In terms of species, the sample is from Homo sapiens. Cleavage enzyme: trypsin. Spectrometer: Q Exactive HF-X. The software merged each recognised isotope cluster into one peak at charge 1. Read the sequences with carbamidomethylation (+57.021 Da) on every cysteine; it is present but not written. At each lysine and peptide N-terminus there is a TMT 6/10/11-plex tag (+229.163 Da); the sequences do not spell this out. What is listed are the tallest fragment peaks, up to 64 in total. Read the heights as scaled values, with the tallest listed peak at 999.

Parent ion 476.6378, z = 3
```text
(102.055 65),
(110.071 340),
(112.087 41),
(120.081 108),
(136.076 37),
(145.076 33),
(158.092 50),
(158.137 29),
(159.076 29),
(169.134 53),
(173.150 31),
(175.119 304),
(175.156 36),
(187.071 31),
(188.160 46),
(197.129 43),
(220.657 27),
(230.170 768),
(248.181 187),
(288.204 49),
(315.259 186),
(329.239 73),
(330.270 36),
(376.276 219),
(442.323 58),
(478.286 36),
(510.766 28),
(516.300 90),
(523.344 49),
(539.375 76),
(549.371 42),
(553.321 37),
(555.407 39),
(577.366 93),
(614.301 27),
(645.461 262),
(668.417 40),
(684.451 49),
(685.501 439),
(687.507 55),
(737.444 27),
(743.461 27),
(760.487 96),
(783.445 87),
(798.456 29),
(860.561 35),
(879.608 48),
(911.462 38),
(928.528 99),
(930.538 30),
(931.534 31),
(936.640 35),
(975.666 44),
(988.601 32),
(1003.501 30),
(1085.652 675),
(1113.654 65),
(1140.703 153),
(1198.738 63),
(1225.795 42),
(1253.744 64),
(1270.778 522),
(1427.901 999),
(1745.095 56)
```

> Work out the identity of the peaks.
175.12 -> y1 +R, 288.20 -> y2 +I, 645.46 -> y3 +K, 760.49 -> y4 +D, 988.60 -> y6 +VE, 1085.65 -> y7 +P, 539.38 -> b3 +LPV, 668.42 -> b4 +E, 783.45 -> b5 +D, 1140.70 -> b6 +K, 158.09 -> y1-NH3, 743.46 -> y4-NH3, 315.26 -> a1, 1427.90 -> precursor, 798.46 -> PVEDK internal, 102.06 -> imm. E, 112.09 -> imm. R-NH3, 230.17 -> tag ion

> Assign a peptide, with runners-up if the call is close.
LPVEDKIR
How sure: 99%

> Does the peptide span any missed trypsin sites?
Total missed: 1 (after K6).

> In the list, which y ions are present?
y1, y2, y3, y4, y6 and y7.